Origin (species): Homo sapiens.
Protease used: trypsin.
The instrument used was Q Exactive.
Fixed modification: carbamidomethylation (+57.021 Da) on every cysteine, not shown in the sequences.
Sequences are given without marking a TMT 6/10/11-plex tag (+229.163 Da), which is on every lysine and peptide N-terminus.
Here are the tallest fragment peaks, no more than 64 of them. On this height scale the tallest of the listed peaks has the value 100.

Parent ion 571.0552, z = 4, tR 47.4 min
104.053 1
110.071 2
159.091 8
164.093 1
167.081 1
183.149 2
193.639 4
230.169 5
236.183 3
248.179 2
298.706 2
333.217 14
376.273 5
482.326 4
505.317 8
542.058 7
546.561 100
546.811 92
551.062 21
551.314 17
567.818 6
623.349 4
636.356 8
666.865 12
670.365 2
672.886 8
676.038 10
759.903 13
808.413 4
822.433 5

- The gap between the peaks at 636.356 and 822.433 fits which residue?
  The separation is 186.077, consistent with tryptophan (W) at residue mass 186.079.

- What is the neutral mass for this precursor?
  2280.192 Da, found by subtracting 1.00728 from the m/z and multiplying the difference by 4.

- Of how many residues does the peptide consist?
  14 residues in total.

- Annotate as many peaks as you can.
  376.273 [y1]; 505.317 [y2]; 636.356 [y3]; 822.433 [y4]; 623.349 [y8²⁺]; 666.865 [y9²⁺]; 759.903 [y10²⁺]; 193.639 [b1²⁺]; 298.706 [b3²⁺]; 482.326 [b2-NH3]; 333.217 [b4-H3PO4²⁺]; 546.561 [prec-H3PO4⁴⁺]; 104.053 [imm M]; 159.091 [imm W]; 230.169 [intact tag]; 546.811 [prec-H3PO4⁴⁺+i]

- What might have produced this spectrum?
  RIPS(ph)WSGRPIWMEK, 98%

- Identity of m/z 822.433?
  The ion y4 gives the peak at m/z 822.433; it corresponds to the last 4 residues (WMEK), charge 1+.